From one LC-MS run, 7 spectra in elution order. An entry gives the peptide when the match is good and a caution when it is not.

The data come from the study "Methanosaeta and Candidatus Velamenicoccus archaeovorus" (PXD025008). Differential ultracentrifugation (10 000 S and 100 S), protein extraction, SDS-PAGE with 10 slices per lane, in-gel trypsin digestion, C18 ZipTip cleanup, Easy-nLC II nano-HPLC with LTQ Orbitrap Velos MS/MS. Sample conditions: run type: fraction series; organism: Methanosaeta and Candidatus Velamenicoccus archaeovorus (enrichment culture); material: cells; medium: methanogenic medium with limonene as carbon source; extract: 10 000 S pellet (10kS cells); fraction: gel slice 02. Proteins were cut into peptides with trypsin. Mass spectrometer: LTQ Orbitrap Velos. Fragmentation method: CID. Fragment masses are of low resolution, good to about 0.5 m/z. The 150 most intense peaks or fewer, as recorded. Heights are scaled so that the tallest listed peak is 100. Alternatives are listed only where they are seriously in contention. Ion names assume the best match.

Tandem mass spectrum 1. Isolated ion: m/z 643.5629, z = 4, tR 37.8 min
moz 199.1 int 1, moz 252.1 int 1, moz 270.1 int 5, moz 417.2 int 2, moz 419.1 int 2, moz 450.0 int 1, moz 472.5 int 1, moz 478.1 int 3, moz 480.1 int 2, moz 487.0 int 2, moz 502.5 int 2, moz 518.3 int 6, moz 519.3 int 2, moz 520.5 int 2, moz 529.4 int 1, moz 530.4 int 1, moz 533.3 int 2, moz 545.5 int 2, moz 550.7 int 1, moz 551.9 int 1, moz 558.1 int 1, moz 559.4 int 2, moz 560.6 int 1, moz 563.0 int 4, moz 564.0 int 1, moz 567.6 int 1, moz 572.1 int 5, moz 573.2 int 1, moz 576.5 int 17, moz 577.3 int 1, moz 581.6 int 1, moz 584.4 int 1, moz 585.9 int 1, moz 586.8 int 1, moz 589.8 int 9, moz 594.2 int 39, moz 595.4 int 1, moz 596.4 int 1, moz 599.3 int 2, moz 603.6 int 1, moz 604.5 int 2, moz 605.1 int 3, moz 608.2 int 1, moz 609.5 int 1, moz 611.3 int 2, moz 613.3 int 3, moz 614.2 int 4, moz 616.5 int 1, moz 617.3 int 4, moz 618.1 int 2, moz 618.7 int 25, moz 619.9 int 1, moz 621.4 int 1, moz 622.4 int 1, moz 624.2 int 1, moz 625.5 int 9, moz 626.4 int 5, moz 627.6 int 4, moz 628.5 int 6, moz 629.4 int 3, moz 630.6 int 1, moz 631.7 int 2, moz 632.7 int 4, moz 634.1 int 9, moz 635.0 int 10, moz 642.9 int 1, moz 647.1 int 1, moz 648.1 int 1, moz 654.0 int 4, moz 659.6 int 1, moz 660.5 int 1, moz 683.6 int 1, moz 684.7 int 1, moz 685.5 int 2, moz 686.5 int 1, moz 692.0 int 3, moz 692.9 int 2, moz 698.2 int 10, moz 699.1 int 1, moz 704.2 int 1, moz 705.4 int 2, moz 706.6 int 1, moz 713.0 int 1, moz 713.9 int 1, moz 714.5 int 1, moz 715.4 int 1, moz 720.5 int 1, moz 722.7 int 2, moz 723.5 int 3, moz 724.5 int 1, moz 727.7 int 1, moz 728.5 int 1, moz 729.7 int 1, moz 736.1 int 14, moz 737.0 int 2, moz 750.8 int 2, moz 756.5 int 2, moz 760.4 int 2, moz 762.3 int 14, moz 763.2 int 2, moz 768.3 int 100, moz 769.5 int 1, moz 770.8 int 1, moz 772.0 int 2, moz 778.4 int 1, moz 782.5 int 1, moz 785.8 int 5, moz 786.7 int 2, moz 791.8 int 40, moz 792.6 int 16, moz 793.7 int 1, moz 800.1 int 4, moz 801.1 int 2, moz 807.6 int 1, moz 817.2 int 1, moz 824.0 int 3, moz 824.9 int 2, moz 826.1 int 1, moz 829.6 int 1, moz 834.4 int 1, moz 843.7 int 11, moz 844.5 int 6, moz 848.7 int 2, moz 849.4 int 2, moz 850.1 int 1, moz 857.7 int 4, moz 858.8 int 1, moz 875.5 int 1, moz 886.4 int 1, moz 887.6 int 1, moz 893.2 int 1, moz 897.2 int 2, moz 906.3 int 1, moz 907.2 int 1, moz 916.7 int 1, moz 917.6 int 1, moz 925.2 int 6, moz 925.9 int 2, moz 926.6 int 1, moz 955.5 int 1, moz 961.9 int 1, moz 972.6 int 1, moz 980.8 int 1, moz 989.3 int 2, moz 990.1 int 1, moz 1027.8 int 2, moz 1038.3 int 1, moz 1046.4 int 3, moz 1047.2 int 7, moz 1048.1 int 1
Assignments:
518.3 y4
760.4 y6 +LE
736.1 y12++
843.7 y14++ +SQ
925.2 y15++ +Y
698.2 y17+++ +N[Deamidated]Q
768.3 y19+++ +PI
791.8 y20+++ +A
270.1 b3 +TPA
480.1 b5 +PI
723.5 b7 +N[Deamidated]Q
762.3 y19-H2O+++
519.3 y4 iso1
724.5 b7 iso1
Assignment: TPAPIN[Deamidated]QYSQSEHNKDLETLER (likely) / TPAPINQ[Deamidated]YSQSEHNKDLETLER (long shot)
The peaks do not settle the modification site.

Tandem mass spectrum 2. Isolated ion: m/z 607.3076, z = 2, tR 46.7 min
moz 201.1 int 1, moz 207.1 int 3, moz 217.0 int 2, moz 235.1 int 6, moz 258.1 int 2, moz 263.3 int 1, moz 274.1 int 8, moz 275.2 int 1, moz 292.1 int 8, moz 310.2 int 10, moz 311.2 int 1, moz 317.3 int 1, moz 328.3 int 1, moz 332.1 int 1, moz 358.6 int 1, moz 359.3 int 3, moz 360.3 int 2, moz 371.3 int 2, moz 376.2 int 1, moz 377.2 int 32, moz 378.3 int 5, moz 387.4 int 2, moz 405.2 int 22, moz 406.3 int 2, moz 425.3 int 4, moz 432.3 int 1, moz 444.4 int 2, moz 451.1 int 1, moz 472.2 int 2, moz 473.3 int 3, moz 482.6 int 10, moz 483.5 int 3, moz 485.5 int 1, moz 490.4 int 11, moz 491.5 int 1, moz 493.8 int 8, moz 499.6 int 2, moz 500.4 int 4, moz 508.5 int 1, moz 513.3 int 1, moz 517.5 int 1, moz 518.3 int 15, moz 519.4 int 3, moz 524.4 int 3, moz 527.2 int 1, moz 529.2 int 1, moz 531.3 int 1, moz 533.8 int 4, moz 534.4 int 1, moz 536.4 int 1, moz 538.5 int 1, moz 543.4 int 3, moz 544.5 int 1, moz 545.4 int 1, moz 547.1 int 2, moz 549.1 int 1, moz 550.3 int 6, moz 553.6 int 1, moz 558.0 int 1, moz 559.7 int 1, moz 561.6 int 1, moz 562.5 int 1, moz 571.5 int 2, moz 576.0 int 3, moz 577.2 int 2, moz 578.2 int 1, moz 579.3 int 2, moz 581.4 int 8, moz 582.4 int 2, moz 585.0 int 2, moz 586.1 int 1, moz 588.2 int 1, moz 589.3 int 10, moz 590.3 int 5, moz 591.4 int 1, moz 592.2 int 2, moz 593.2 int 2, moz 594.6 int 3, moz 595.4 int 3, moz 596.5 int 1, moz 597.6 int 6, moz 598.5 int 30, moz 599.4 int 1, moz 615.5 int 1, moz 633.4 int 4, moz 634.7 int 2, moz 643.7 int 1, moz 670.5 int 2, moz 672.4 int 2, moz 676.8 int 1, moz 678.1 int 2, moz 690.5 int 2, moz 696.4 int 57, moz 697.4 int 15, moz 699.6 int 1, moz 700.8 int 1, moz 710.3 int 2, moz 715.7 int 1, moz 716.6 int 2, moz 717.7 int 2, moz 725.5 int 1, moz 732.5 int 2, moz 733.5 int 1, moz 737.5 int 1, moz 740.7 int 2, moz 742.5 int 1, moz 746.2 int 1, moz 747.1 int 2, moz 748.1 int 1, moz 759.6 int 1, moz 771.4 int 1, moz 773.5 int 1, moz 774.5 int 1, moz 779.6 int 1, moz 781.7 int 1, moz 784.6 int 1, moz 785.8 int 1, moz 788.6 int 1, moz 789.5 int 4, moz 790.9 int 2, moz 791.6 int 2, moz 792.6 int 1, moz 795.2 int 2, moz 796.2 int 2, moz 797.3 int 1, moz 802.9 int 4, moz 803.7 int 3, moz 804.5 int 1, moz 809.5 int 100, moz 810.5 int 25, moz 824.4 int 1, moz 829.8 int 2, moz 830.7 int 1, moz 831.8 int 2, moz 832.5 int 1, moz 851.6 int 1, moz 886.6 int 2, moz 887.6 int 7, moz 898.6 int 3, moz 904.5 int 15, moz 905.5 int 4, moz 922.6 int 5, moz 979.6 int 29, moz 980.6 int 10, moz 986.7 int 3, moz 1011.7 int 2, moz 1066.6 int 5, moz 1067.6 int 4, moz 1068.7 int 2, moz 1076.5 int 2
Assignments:
310.2 y2 +YK
425.3 y3 +D
524.4 y4 +V
581.4 y5 +G
696.4 y6 +N[Deamidated]
809.5 y7 +I
922.6 y8 +I
979.6 y9 +G
490.4 y9++
1066.6 y10 +S
533.8 y10++
235.1 b2 +FS
292.1 b3 +G
405.2 b4 +I
518.3 b5 +I
633.4 b6 +N[Deamidated]
789.5 b8 +GV
904.5 b9 +D
274.1 b3-H2O
500.4 b5-H2O
672.4 b7-H2O
207.1 a2
377.2 a4
598.5 precursor-H2O++
406.3 b4 iso1
519.4 b5 iso1
582.4 y5 iso1
697.4 y6 iso1
810.5 y7 iso1
980.6 y9 iso1
Assignment: FSGIIN[Deamidated]GVDYK (near certain)

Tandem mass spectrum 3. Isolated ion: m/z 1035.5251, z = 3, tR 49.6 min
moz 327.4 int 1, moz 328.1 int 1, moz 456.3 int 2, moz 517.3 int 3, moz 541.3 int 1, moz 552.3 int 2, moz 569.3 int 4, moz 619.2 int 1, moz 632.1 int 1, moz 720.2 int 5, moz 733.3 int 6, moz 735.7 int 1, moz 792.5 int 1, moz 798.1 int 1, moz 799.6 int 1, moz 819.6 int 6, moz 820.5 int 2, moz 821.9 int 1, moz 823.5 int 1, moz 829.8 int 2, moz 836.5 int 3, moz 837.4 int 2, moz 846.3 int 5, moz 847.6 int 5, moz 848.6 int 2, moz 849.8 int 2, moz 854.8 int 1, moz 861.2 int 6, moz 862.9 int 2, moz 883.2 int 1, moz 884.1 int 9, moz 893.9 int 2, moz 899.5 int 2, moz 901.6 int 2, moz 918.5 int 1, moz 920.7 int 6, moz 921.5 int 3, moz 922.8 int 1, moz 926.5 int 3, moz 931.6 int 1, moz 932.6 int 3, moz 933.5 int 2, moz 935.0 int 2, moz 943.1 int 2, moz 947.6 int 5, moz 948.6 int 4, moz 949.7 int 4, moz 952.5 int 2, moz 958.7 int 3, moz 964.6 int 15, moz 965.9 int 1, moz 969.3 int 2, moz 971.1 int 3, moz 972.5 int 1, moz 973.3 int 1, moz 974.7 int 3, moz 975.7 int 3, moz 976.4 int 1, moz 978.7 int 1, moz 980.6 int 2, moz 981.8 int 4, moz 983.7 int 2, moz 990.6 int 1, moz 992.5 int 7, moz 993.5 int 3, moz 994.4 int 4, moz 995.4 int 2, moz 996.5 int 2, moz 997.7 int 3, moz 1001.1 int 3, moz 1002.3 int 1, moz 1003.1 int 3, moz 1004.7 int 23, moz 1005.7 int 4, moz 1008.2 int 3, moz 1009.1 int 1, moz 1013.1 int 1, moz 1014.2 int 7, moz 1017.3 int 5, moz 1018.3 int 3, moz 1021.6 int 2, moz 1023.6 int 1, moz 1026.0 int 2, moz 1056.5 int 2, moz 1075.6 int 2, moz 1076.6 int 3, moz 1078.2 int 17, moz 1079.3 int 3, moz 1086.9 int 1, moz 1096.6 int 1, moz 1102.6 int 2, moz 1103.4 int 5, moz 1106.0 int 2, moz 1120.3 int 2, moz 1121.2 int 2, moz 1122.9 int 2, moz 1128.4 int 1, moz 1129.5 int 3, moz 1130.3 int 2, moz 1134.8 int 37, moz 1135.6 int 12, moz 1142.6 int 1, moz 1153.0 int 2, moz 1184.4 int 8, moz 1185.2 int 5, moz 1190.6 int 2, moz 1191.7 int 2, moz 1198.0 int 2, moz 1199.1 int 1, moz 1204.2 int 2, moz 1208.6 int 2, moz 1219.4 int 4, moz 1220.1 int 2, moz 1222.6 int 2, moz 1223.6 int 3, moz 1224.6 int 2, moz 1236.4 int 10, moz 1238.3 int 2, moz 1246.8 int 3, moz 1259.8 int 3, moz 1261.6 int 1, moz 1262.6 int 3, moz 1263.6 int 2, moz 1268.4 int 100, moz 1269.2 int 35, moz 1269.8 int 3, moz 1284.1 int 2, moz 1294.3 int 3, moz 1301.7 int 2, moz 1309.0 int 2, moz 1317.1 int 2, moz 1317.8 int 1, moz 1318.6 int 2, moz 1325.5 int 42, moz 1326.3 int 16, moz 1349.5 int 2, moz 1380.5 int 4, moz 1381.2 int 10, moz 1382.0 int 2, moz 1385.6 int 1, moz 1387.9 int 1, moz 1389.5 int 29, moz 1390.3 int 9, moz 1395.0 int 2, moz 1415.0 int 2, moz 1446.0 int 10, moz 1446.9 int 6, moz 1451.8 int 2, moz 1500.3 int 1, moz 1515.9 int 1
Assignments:
992.5 y9
1004.7 y20++
1078.2 y21++ +M[Oxidation]
1134.8 y22++ +L
1268.4 y25++ +PAV
1325.5 y26++ +N
884.1 y26+++
1389.5 y27++ +Q
1446.0 y28++ +I
964.6 y28+++
569.3 b5
836.5 b8 +PAV
949.7 b9 +L
837.4 b8 iso1
993.5 y9 iso1
Assignment: NVIQNPAVLM[Oxidation]PTLGSAASTTEPGETKGFEK as its M+1 isotope (near certain)

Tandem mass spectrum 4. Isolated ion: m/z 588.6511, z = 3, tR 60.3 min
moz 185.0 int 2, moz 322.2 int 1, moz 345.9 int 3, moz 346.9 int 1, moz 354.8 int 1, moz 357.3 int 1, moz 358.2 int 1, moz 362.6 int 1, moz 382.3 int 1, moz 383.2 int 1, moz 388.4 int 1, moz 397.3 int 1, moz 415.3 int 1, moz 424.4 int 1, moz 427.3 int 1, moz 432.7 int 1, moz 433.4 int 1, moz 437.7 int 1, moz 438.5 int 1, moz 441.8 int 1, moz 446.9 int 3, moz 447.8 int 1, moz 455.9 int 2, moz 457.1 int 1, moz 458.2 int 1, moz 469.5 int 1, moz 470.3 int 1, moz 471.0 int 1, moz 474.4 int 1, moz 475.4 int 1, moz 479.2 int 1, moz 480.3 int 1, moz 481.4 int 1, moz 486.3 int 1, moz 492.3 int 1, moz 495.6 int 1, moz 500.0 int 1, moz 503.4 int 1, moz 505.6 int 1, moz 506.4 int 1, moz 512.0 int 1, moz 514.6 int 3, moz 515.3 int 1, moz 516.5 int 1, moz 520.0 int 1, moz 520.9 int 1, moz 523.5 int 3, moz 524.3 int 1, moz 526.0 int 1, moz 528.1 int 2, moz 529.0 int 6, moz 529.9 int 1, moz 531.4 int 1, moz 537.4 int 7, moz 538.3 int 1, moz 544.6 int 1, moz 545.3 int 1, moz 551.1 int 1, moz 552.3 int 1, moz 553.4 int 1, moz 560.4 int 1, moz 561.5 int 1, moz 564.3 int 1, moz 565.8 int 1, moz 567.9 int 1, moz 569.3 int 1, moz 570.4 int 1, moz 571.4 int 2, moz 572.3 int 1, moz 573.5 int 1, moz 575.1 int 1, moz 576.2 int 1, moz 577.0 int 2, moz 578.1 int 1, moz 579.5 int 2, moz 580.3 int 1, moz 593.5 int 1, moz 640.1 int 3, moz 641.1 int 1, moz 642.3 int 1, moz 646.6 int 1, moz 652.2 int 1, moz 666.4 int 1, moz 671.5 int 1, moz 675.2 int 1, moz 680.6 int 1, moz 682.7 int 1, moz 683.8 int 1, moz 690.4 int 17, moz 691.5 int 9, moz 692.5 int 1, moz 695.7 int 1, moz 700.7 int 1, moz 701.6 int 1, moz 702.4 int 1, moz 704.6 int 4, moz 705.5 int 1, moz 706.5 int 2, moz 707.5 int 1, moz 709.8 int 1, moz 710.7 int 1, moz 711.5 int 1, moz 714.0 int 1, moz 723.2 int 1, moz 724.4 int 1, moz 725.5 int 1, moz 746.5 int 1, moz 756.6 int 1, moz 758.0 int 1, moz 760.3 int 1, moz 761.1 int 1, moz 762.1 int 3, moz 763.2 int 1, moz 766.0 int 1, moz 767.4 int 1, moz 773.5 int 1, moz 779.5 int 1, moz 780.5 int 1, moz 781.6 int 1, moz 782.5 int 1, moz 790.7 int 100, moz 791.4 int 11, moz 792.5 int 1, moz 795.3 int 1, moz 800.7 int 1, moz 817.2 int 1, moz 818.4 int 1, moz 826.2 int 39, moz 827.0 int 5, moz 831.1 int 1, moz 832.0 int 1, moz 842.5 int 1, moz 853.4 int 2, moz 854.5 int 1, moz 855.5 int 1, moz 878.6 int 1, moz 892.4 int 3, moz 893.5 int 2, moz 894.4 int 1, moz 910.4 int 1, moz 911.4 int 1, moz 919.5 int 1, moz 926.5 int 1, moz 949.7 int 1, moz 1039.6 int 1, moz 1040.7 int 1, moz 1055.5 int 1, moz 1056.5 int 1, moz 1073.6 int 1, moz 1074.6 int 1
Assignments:
690.4 y6
345.9 y6++
537.4 b8++
892.4 b7-H2O
446.9 b7-H2O++
577.0 b9-H2O++
691.5 y6 iso1
893.5 b7-H2O iso1
Assignment: ENRPLNWYPIFVSK as its M+1 isotope (toss-up)

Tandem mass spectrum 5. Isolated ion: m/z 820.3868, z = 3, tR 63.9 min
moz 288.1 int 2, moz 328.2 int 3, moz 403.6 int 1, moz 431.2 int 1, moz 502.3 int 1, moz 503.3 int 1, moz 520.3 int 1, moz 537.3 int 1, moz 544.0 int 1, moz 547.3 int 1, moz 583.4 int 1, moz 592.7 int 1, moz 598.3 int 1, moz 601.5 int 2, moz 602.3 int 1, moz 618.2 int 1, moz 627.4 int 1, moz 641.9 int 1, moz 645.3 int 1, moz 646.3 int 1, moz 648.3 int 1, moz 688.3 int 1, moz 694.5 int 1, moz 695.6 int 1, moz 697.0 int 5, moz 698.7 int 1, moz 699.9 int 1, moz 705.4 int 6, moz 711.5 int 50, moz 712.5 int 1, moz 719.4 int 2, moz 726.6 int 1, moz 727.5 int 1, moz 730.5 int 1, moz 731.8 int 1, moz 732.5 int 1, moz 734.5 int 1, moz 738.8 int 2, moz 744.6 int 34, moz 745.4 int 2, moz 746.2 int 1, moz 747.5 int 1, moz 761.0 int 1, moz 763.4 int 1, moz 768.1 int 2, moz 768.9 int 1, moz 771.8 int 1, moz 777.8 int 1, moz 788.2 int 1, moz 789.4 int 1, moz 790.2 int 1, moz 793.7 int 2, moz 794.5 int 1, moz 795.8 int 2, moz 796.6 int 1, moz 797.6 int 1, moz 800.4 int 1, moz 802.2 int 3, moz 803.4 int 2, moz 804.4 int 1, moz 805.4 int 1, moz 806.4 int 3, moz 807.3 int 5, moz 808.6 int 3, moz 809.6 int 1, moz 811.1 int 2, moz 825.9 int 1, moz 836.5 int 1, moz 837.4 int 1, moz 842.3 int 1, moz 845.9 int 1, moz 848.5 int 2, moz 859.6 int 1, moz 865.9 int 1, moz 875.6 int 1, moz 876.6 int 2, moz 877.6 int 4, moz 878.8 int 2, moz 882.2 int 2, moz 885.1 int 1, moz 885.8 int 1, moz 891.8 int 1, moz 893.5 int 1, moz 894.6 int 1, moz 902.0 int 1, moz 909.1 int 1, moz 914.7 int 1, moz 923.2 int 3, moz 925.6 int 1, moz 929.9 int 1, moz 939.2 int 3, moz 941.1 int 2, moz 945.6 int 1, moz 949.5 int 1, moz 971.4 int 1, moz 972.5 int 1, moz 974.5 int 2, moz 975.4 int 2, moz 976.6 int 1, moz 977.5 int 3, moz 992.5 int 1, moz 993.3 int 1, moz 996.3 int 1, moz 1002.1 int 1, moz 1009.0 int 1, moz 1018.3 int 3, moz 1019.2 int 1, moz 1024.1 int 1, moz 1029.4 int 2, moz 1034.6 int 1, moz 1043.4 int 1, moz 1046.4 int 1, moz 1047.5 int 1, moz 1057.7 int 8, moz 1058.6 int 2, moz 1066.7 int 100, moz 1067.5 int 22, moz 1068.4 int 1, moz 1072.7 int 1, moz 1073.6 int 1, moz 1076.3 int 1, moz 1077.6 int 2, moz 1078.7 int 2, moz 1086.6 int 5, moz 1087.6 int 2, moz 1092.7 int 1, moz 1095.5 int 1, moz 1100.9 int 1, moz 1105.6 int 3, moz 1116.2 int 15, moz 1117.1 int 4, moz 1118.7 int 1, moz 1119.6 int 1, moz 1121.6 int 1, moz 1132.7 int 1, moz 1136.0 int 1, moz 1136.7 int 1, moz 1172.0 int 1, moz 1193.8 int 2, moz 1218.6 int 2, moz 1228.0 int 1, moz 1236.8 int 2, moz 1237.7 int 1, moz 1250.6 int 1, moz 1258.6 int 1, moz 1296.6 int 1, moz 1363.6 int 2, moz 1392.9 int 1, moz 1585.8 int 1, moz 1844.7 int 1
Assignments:
601.5 y11++
768.1 y13++ +FW
939.2 y16++ +NID
1018.3 y18++ +SA
1066.7 y19++ +P
711.5 y19+++
1116.2 y20++ +V
744.6 y20+++
328.2 b3 +VEV
1057.7 y19-H2O++
1077.6 b20-H2O++
Assignment: VEVPSANIDFWN[Deamidated]HISSDGSDIR (very likely)

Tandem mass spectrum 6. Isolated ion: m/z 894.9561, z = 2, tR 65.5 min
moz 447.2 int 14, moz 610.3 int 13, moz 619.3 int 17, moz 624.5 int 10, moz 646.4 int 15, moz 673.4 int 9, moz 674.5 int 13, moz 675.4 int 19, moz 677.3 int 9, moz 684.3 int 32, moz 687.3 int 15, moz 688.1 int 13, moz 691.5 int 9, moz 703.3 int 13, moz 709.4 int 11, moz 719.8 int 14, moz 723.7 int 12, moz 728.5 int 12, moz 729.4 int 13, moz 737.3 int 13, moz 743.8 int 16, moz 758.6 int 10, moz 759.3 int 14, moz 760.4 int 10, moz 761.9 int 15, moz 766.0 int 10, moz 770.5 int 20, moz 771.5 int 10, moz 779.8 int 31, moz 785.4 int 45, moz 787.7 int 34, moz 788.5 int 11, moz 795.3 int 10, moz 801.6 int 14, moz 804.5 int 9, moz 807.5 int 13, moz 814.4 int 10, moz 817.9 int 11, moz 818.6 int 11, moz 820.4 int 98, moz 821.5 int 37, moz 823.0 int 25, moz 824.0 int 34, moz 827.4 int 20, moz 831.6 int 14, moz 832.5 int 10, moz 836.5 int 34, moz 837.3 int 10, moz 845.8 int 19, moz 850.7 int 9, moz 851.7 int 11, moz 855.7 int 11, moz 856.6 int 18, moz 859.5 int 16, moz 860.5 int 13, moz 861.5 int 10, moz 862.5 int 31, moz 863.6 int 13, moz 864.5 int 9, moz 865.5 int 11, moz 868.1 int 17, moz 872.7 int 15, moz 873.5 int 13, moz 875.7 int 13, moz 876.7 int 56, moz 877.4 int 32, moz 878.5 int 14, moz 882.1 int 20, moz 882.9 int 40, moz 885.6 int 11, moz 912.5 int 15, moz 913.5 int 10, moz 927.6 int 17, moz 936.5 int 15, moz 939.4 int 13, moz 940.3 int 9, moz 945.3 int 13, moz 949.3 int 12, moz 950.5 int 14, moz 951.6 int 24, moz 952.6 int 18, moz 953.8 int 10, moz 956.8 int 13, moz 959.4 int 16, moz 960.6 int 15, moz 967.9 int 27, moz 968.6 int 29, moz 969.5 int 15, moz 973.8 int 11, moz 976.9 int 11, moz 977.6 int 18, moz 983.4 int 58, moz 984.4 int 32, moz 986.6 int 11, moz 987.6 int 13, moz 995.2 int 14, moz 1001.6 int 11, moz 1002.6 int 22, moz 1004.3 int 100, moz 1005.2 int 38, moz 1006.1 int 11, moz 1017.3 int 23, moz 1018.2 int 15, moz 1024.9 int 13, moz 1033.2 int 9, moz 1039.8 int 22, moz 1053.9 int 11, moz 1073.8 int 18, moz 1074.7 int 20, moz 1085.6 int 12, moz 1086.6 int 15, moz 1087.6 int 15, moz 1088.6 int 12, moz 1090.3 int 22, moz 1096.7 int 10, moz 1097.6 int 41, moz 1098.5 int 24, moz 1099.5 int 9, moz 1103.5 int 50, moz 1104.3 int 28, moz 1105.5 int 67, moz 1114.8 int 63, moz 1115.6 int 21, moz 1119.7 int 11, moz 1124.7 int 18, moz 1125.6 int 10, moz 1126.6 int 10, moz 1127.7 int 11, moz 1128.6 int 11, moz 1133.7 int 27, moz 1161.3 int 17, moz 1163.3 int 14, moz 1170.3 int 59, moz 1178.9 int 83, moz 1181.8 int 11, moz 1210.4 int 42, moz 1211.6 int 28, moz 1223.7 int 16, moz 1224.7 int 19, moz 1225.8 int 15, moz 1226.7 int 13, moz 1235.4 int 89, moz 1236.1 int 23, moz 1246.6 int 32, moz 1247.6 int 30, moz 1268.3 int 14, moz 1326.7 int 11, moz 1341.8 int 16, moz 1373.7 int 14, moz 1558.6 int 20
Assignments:
447.2 y4
610.3 y5 +Y
820.4 y7 +PL
983.4 y8 +Y
1097.6 y9 +N
1210.4 y10 +L
1373.7 y11 +Y
787.7 y13++ +SL
691.5 b6
950.5 b8-H2O
885.6 precursor-H2O++
821.5 y7 iso1
984.4 y8 iso1
1098.5 y9 iso1
1211.6 y10 iso1
Assignment: DVSLYLNYPLYSNAR as its M+1 isotope (near certain)

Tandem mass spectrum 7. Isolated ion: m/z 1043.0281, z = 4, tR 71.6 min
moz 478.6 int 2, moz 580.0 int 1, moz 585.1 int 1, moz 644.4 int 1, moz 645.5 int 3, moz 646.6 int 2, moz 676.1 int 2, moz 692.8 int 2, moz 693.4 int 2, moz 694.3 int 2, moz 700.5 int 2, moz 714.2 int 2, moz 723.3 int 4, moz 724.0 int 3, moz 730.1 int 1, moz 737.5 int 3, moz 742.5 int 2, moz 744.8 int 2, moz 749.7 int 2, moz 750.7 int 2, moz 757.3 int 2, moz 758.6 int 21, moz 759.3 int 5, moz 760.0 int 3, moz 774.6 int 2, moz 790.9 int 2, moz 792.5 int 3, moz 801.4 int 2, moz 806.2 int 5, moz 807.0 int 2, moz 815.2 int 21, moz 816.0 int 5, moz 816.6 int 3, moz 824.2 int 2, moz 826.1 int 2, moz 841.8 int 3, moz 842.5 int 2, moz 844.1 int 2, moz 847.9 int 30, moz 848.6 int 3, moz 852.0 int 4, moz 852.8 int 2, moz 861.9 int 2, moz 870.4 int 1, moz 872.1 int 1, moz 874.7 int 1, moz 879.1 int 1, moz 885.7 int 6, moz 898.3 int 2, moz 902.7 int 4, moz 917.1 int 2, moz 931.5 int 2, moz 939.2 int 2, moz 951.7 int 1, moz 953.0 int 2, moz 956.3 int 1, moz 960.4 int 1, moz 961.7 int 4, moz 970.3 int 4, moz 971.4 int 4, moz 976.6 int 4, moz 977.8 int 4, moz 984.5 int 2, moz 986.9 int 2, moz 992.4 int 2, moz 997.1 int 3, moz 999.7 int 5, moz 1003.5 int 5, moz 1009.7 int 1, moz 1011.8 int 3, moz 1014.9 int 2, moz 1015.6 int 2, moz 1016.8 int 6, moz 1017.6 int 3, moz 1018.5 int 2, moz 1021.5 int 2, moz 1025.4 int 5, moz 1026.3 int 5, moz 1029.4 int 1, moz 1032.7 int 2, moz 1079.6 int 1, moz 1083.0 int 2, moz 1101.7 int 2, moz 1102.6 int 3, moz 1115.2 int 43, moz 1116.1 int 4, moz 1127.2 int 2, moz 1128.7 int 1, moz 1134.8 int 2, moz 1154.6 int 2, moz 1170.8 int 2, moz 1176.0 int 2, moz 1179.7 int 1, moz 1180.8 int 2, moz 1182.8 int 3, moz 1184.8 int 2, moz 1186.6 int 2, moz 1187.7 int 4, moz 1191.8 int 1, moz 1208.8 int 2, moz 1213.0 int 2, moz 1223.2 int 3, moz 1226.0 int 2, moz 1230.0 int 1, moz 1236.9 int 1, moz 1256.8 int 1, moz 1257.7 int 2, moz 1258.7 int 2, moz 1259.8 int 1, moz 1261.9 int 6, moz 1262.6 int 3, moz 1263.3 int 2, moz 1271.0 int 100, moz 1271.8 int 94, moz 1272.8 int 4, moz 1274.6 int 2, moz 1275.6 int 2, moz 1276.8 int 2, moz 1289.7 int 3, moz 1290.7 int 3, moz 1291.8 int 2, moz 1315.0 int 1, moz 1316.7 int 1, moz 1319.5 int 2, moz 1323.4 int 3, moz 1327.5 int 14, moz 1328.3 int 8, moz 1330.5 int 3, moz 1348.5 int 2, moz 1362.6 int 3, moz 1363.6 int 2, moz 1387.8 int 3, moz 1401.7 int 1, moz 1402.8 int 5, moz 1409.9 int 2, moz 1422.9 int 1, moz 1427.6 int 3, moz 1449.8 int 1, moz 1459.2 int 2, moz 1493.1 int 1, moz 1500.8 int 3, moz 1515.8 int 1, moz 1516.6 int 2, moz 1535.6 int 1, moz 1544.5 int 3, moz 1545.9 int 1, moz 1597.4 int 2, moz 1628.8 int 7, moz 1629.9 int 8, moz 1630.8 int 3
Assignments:
992.4 y8
1289.7 y11 +PEA
1271.0 y24++
847.9 y24+++
1327.5 y25++ +L
976.6 b8
758.6 b13++
815.2 b14++ or y23+++
Assignment: AMFNDLRQPIEEALPSQPVEVTGLSGVPEAGDHFYVVR as its M+1 isotope (likely) / AMFN[Deamidated]DLRQPIEEALPSQPVEVTGLSGVPEAGDHFYVVR (long shot)
Deamidation and a 13C precursor both add about 1 Da.